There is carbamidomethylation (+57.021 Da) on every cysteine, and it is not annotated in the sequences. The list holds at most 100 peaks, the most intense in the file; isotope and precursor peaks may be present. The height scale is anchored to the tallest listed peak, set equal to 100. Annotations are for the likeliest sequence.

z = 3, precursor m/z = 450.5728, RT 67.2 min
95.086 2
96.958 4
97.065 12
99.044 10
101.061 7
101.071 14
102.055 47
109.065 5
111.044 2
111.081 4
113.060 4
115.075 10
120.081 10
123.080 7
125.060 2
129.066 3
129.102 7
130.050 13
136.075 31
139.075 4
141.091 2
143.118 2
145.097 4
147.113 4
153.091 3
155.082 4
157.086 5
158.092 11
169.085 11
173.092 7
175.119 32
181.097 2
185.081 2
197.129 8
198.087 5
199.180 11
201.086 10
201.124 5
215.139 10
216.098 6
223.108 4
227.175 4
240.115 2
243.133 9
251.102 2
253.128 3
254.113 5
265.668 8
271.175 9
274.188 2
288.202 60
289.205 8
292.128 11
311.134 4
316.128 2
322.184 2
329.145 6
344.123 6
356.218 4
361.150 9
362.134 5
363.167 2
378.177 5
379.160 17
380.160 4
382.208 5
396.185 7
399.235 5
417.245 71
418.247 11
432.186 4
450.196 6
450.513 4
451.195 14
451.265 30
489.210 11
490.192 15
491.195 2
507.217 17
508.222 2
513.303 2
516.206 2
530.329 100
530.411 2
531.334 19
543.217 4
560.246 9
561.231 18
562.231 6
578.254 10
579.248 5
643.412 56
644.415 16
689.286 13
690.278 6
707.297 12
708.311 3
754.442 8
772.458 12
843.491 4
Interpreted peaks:
ion	m/z
y(1)	175.119
y(2)	288.202
y(3)	417.245
y(4)	530.329
y(4)++	265.668
y(5)	643.412
y(6)	772.458
y(7)	843.491
b(2)	216.098
b(3)	379.160
b(4)	507.217
b(5)	578.254
b(6)	707.297
y(1)-NH3	158.092
y(2)-NH3	271.175
y(3)-H2O	399.235
y(4)-NH3	513.303
y(6)-H2O	754.442
b(2)-H2O	198.087
b(3)-H2O	361.150
b(3)-NH3	362.134
b(4)-H2O	489.210
b(4)-NH3	490.192
b(5)-H2O	560.246
b(5)-NH3	561.231
b(6)-H2O	689.286
a(1)	101.071
internal AE-CO	173.092
internal II-CO	199.180
internal AE	201.086
internal EI-CO	215.139
internal SY-CO	223.108
internal II	227.175
internal EI	243.133
internal SY	251.102
internal YQ	292.128
internal QAE-H2O	311.134
internal QAE	329.145
internal EII	356.218
internal YQA	363.167
internal SYQA	450.196
immonium E	102.055
immonium Y	136.075
y(2) isotope	289.205
b(3) isotope	380.160
y(3) isotope	418.247
b(4)-NH3 isotope	491.195
b(4) isotope	508.222
y(4) isotope	531.334
b(5)-NH3 isotope	562.231
y(5) isotope	644.415
Peptide call: QSYQAEIIELR 0.99
Elemental formula: C59H96N16O20
Calculated monoisotopic mass: 1348.6987 Da
Precursor mass error: -1.6 ppm
Bonds covered: 9 of 10
Observed mass: 1348.697 Da
Order not fixed by the main ion series: Q1-S2

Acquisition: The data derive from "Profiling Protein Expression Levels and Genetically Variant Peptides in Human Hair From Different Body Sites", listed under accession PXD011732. The specimen is from Homo sapiens. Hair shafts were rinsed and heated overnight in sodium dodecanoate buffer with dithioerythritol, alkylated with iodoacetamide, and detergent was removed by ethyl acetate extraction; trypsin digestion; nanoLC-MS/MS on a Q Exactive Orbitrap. Proteolysis was carried out with trypsin. Note that the data were acquired on Q Exactive with HCD fragmentation.